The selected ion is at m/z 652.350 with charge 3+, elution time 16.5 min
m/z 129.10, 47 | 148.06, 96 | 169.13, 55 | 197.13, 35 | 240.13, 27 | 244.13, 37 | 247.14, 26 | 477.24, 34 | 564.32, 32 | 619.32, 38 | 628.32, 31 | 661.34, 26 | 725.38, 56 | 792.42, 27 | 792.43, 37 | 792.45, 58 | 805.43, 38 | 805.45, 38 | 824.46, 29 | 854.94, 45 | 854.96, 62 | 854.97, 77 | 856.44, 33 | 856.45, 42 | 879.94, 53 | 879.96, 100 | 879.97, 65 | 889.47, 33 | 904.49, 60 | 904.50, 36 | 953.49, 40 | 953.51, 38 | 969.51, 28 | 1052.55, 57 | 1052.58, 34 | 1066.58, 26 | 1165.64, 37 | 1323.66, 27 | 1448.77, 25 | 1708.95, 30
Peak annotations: 148.06 y1 +E, 247.14 y2 +V, 879.96 y15++, 619.32 y16+++ +P, 197.13 b2 +VP, 564.32 b5 +PRN, 824.46 b7 +LM[+15.9949], 1052.55 b9 +ID, 1165.64 b10 +I, 1708.95 b15, 854.96 b15++, 904.49 b16++ +V, 169.13 a2, 628.32 internal-PRNLM[+15.9949], 725.38 internal-PPRNLM[+15.9949]
Interpretation: VPPRNLM[+15.9949]IDIQKDTAVE
Estimated confidence: 90%
Modified residues: oxidation on M7; Chemical formula: C84H143N23O28S; Share of listed intensity explained: 43%; Bond coverage: 8 of 16; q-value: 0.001; Protein's organism: Homo sapiens

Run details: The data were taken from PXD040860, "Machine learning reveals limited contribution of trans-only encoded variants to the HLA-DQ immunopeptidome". The sample comes from Homo sapiens. Experimental condition: run type: fraction series; strain: IHW09013; material: HLA-homozygous B lymphoblastoid cells; medium: RPMI with 15% fetal bovine serum and sodium pyruvate; extract: HLA-DQ-bound peptides (SPVL3 antibody affinity eluate); fraction: RP-HPLC fraction 22. The peptides went into the measurement without being digested by a protease. Recorded on TripleTOF 5600.